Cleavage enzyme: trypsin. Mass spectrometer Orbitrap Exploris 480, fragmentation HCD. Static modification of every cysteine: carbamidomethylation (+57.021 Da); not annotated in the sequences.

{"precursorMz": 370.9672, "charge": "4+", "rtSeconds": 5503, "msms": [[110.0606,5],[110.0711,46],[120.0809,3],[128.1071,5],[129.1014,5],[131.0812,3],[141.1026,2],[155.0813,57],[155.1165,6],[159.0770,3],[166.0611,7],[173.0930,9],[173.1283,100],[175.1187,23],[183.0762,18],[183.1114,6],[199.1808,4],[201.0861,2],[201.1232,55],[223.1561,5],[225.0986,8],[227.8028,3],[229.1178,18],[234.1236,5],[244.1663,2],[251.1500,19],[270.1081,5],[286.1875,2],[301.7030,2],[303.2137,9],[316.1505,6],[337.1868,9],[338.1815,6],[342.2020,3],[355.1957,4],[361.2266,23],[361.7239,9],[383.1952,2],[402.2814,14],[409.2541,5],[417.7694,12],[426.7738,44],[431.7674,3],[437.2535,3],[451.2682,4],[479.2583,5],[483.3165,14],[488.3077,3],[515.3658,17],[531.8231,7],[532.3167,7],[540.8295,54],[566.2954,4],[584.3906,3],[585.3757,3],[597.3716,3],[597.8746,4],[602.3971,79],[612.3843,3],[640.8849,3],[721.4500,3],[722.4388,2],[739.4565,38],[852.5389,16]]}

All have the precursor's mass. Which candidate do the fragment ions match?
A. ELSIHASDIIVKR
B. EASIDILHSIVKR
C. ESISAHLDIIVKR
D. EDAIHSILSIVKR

B, namely EASIDILHSIVKR.

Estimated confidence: 99%
Interpreted peaks: 173.1283 [int(SI-CO)], 602.3971 [y5], 201.1232 [int(SI)], 540.8295 [y9++], 110.0711 [Imm-H], 426.7738 [y7++], 739.4565 [y6], 361.2266 [y6-H2O++], 175.1187 [y1], 251.1500 [int(LH)], 229.1178 [int(ID)], 183.0762 [b2-H2O], 515.3658 [y4], 852.5389 [y7], 483.3165 [y8++], 402.2814 [y3], 417.7694 [y7-H2O++], 173.0930 [a2], 303.2137 [y2], 225.0986 [int(HS)], 531.8231 [y9-H2O++], 532.3167 [y9-NH3++], 316.1505 [int(SID)], 338.1815 [int(LHS)], 183.1114 [int(SI-H2O)], 270.1081 [b3-H2O], 223.1561 [int(LH-CO)], 479.2583 [int(DILH)], 451.2682 [y12+++], 597.8746 [y10++ isotope], 597.3716 [y10++], 585.3757 [y5-NH3], 437.2535 [int(HSIV)], 721.4500 [y6-H2O], 159.0770 [int(AS)], 131.0812 [int(AS-CO)], 584.3906 [y5-H2O], 342.2020 [int(IDI)], 640.8849 [y11++], 301.7030 [y5++], 286.1875 [y2-NH3], 201.0861 [b2], 383.1952 [b4-H2O]